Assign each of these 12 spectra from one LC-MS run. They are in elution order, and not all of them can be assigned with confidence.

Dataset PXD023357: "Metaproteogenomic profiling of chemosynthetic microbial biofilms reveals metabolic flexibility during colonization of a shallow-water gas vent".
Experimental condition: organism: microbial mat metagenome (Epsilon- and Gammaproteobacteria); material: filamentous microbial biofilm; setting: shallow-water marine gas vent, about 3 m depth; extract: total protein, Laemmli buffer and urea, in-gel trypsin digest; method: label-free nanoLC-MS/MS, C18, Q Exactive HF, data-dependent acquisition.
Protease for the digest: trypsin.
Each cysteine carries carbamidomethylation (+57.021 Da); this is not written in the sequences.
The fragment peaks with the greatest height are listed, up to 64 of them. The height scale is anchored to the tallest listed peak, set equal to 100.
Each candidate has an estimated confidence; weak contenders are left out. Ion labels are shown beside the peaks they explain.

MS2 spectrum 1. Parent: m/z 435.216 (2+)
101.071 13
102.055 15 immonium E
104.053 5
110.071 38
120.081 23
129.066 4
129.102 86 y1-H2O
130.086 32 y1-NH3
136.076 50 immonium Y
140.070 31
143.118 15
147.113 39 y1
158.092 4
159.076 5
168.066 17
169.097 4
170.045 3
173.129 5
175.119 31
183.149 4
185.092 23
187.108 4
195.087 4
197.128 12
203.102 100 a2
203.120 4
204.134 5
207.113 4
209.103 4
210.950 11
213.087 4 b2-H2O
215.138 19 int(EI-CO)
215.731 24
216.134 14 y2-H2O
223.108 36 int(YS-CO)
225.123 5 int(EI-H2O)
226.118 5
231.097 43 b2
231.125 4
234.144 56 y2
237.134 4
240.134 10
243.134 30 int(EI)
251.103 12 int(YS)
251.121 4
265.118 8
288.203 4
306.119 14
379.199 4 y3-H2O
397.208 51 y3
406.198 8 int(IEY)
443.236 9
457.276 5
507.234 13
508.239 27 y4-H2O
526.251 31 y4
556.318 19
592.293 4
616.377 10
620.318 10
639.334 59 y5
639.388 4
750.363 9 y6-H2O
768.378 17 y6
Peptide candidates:
#1 TEIEYSK, probability 98%
Modifications: none; Theoretical neutral mass: 868.4178 Da; Share of listed intensity explained: 64%; Order taken from the database: none

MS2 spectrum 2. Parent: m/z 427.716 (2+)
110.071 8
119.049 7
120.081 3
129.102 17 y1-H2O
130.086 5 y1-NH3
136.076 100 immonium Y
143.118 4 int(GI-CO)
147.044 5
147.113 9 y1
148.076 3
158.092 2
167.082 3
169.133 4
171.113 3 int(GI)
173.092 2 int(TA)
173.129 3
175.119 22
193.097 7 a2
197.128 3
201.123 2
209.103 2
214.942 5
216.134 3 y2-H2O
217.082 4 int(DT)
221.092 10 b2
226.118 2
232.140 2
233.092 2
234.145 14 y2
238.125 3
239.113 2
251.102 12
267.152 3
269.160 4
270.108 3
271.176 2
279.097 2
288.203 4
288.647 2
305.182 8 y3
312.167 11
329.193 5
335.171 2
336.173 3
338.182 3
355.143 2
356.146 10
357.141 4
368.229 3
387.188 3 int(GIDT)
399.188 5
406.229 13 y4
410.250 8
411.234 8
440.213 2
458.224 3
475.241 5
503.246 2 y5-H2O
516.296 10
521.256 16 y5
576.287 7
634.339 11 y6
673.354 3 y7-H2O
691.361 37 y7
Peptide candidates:
#1 YGIDTASK, probability 99%
Modifications: none; Theoretical neutral mass: 853.4181 Da; Share of listed intensity explained: 57%; Order taken from the database: none

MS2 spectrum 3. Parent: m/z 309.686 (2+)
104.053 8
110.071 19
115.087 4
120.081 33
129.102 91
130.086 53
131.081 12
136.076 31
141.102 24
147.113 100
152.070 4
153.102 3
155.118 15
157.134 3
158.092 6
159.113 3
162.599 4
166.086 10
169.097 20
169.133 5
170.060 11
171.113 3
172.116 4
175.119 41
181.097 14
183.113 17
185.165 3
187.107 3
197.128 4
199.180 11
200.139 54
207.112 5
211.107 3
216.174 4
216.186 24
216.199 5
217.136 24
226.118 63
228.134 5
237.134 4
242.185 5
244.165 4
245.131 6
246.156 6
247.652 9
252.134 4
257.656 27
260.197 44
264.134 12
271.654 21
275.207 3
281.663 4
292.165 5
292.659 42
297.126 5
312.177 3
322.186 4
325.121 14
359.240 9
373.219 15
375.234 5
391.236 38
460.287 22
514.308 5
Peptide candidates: no confident match

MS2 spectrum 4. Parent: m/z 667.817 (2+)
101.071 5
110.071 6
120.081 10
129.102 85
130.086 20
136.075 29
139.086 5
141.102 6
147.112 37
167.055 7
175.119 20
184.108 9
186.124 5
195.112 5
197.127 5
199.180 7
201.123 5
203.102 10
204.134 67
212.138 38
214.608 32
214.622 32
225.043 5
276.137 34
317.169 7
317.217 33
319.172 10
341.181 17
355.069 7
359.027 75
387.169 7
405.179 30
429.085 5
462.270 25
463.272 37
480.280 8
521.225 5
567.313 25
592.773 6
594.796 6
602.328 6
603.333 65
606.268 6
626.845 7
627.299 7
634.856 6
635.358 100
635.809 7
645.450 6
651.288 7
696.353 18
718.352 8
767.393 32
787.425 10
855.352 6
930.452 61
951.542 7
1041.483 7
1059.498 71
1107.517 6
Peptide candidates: not identified

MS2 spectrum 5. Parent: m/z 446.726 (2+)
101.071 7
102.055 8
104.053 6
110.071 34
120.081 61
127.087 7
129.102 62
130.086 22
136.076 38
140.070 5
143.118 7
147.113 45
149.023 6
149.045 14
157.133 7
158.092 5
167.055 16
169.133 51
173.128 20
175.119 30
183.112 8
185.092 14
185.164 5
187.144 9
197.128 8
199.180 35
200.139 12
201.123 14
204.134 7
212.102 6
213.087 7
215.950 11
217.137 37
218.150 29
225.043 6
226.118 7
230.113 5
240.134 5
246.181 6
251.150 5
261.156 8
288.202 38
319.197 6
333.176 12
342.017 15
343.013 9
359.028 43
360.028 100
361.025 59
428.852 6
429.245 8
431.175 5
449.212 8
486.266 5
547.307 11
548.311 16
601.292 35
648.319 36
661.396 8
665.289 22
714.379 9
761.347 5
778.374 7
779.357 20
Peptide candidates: unidentified

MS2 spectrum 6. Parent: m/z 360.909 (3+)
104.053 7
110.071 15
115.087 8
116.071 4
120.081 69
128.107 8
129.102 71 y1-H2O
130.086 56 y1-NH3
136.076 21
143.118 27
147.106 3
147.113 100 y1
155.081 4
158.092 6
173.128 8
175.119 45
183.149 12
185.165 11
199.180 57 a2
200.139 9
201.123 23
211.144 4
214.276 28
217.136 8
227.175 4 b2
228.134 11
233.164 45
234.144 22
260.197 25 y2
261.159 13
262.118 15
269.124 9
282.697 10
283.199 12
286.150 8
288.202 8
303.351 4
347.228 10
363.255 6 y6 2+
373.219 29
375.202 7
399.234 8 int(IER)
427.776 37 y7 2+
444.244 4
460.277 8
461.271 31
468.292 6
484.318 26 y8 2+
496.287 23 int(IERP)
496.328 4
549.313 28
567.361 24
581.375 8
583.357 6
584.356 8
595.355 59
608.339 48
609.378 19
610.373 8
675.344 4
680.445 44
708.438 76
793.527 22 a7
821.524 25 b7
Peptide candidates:
#1 LIERPIVIK, probability 90%
Modifications: none; Theoretical neutral mass: 1079.7067 Da; Share of listed intensity explained: 34%; Order taken from the database: R4-V7

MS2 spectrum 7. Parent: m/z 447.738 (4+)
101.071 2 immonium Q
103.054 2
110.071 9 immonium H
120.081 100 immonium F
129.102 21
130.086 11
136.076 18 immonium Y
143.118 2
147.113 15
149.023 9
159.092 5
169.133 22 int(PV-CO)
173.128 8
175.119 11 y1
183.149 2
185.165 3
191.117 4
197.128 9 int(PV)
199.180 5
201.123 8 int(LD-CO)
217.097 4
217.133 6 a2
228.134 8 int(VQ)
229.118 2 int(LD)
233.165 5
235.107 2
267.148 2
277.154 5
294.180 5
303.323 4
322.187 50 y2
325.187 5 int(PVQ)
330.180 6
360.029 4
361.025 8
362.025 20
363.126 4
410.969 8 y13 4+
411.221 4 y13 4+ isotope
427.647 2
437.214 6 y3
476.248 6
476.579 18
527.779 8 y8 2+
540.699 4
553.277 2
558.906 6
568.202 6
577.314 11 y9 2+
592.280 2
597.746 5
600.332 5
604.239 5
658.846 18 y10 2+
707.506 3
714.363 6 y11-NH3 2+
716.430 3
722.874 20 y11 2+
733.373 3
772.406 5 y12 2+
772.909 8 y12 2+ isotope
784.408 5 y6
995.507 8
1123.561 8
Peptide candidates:
#1 FPVQYVNRPHLDFR, probability 98%
Modifications: none; Theoretical neutral mass: 1786.9267 Da; Share of listed intensity explained: 59%; Order taken from the database: N7-R8, P9-L11

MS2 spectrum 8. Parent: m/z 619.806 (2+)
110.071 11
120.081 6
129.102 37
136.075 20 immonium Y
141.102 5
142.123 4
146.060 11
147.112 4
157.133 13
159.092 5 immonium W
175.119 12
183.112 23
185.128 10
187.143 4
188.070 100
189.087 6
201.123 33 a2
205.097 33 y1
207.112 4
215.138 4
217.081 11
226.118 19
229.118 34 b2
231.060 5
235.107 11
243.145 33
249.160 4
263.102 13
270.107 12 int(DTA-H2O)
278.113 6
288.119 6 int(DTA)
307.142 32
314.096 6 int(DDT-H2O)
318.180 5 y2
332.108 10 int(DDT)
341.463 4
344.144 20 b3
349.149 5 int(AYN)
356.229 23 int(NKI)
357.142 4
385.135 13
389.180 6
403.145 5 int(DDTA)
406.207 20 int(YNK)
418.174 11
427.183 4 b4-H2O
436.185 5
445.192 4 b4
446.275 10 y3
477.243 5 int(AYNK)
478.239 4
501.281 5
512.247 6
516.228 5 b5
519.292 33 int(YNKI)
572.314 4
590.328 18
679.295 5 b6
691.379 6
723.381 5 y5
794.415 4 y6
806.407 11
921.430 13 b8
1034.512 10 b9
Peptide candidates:
#1 LDDTAYNKIW, probability 95%
Modifications: none; Theoretical neutral mass: 1237.5979 Da; Share of listed intensity explained: 41%; Order taken from the database: L1-D2

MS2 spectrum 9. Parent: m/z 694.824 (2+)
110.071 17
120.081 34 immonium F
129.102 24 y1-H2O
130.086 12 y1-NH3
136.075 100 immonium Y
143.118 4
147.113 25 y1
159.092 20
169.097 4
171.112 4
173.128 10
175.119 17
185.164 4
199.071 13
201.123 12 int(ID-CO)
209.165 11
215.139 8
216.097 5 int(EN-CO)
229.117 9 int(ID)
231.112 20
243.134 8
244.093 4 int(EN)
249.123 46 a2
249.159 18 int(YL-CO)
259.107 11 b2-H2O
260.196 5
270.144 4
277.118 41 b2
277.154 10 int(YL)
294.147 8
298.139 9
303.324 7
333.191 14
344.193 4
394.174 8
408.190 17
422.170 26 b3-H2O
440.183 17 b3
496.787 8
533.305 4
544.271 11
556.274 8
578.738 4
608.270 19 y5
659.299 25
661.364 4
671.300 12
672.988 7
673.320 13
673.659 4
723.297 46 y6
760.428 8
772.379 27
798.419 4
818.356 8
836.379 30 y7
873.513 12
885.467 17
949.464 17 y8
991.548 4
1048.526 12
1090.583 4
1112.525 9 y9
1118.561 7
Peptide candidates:
#1 EFYLIDSENMK, probability 95%
Modifications: none; Theoretical neutral mass: 1387.6330 Da; Share of listed intensity explained: 55%; Order taken from the database: E1-F2, S7-M10

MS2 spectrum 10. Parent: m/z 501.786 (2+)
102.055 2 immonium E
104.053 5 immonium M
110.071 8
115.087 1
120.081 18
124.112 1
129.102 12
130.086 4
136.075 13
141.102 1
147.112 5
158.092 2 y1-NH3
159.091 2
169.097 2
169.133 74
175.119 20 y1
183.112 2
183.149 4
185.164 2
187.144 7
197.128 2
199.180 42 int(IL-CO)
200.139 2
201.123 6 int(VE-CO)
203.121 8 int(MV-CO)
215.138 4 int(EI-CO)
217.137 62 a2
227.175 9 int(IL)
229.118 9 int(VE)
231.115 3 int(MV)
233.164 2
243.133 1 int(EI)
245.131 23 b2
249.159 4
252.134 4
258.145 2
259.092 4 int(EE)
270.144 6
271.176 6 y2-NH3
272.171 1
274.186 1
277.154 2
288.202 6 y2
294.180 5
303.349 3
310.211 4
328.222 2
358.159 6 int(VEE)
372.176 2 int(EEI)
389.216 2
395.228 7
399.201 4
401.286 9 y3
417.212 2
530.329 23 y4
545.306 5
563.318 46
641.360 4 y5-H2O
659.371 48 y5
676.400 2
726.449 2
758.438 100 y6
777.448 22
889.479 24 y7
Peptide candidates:
#1 LMVEEILR, probability 99%
Modifications: none; Theoretical neutral mass: 1001.5580 Da; Share of listed intensity explained: 60%; Order taken from the database: none

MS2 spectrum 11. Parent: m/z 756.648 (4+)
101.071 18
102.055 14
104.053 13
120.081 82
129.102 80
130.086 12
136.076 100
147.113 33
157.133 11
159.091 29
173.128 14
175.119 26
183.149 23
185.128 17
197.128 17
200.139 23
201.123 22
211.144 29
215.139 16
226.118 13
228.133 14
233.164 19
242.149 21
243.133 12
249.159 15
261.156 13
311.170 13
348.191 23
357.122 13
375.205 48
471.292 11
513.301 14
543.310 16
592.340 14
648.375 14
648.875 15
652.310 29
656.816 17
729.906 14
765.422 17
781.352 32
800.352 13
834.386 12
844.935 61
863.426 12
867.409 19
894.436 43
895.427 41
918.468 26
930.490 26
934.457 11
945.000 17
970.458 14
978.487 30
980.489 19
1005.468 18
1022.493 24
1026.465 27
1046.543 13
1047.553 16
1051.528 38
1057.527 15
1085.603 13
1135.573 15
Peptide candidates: none found

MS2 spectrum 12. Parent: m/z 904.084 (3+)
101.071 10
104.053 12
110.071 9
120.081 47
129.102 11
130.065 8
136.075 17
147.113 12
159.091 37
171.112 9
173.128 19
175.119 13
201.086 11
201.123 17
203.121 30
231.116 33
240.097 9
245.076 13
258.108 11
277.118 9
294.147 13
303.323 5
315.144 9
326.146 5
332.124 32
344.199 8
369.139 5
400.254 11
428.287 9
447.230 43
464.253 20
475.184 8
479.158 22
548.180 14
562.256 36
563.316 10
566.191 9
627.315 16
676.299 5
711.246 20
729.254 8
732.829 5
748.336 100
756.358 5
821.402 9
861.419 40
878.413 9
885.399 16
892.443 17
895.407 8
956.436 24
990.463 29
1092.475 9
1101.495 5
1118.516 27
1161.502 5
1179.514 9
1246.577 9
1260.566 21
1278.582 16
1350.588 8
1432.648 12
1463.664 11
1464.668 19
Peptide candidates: unknown